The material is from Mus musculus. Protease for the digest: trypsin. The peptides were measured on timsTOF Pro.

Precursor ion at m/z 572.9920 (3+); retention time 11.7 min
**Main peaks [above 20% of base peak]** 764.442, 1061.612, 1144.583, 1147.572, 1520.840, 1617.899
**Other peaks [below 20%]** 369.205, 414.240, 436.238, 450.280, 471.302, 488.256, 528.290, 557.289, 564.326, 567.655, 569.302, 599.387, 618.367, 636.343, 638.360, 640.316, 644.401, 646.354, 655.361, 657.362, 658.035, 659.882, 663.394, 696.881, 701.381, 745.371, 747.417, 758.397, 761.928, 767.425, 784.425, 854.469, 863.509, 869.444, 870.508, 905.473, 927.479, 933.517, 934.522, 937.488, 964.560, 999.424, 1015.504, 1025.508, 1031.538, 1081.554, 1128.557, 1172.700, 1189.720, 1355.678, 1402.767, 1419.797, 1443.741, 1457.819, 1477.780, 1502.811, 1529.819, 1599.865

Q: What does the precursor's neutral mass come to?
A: By the relation M = (m/z − 1.00728) × 3, M is 1715.954 Da.

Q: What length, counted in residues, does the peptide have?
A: 15 amino acid residues.

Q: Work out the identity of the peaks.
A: 450.280 y3 +FRK; 564.326 y4 +N; 663.394 y5 +V; 764.442 y6 +T; 863.509 y7 +V; 964.560 y8 +T; 1061.612 y9 +P; 659.882 y11^2 +EK; 1419.797 y12 +T; 1520.840 y13 +T; 1617.899 y14 +P; 854.469 b8; 747.417 y6-NH3; 1402.767 y12-NH3

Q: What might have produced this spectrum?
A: VPTTEKPTVTVNFRK (very strong, 99%)

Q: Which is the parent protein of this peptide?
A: Eukaryotic translation initiation factor 4 gamma 1 (Eif4g1, Q6NZJ6), residues 831 to 845.